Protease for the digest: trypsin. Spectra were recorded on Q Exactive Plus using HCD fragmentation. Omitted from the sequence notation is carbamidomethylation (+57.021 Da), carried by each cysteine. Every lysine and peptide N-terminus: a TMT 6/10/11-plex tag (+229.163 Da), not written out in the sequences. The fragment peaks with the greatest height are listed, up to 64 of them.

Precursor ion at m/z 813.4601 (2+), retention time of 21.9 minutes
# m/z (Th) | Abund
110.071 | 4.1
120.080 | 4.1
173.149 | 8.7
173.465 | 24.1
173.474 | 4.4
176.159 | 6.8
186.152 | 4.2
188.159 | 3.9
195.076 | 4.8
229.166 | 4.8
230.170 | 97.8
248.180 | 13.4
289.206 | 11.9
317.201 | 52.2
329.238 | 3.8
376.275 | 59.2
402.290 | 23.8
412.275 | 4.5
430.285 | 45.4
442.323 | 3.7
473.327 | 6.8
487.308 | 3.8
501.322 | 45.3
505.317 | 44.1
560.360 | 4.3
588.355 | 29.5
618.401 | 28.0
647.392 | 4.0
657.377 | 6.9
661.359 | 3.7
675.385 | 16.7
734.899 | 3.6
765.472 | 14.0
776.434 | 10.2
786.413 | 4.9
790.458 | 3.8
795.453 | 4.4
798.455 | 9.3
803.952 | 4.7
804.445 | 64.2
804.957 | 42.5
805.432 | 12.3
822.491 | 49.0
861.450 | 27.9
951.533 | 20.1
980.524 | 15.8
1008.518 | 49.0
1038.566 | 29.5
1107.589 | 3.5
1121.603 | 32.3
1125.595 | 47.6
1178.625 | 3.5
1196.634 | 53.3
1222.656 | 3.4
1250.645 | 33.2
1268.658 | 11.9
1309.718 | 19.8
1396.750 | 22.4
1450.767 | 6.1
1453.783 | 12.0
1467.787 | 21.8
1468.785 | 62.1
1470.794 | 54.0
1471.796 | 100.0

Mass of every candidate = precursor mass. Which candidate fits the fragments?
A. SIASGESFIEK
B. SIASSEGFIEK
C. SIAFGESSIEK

Chosen: B (SIASSEGFIEK). Number of matched b and y ions: 16 for A, 19 for B and 12 for C.

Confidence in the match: confident
Peak identities: 376.275 y1+ | 505.317 y2+ | 618.401 y3+ | 765.472 y4+ | 822.491 y5+ | 951.533 y6+ | 1038.566 y7+ | 1125.595 y8+ | 1196.634 y9+ | 1309.718 y10+ | 317.201 b1+ | 430.285 b2+ | 501.322 b3+ | 588.355 b4+ | 675.385 b5+ | 861.450 b7+ | 1008.518 b8+ | 1121.603 b9+ | 1250.645 b10+ | 487.308 y2-H2O+ | 1107.589 y8-H2O+ | 1178.625 y9-H2O+ | 412.275 b2-H2O+ | 657.377 b5-H2O+ | 786.413 b6-H2O+ | 289.206 a1+ | 402.290 a2+ | 473.327 a3+ | 560.360 a4+ | 647.392 a5+ | 980.524 a8+ | 1222.656 a10+ | 120.080 imm(F) | 230.170 tag ion